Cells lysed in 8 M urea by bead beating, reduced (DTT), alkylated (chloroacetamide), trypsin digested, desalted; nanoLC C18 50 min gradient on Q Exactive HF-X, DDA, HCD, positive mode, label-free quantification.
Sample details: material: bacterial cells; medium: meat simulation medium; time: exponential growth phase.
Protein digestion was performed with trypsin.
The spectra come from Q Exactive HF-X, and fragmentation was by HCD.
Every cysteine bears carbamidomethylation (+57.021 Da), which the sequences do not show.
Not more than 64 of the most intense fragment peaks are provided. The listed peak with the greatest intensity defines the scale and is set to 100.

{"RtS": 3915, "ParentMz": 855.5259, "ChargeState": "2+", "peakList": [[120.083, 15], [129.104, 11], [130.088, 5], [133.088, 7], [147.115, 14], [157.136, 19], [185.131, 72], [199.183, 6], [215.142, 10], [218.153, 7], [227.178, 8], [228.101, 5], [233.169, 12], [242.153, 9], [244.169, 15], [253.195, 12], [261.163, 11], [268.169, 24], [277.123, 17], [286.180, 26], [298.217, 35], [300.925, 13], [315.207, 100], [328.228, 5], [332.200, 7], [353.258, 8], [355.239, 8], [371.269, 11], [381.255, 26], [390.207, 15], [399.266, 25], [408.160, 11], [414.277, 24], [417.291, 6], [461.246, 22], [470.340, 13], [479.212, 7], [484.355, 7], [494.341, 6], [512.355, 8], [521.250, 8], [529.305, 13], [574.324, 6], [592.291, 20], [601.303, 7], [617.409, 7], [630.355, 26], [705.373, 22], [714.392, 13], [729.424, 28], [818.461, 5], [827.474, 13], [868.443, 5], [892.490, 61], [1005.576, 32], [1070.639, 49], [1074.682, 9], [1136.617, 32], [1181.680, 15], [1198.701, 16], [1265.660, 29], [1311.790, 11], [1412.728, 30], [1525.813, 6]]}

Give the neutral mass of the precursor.
A neutral mass of 1709.037 Da follows from (m/z − 1.00728) × 2.

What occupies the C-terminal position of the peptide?
Lysine (K)

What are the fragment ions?
b2 (185.131) | y10 (1070.639) | b4-H2O (381.255) | b3 (286.180) | b4 (399.266) | b3-H2O (268.169) | a2 (157.136) | y11 (1198.701) | imm(F) (120.083) | y2 (244.169) | y11-NH3 (1181.680) | y1 (147.115) | y4 (470.340) | a4 (371.269) | y12 (1311.790) | y1-H2O (129.104) | int(LIQ) (355.239) | b5 (512.355) | int(PADAVF) (601.303) | a5 (484.355) | y5 (617.409) | b5-H2O (494.341) | y1-NH3 (130.088) | int(TLI) (328.228)

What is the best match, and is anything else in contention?
LATLIQPADAVFLLPK
Match confidence: confident
Probably co-isolated: IAIFEMLYVTDVPAK, 2+, precursor 855.48. Ions: y2 (218.153) | b3 (298.217) | y3 (315.207) | y4 (414.277) | y5 (529.305) | y6 (630.355) | b6 (705.373) | y7 (729.424) | b7 (818.461) | y8 (892.490) | y9 (1005.576) | y10 (1136.617) | y11 (1265.660) | y12 (1412.728) | y13 (1525.813)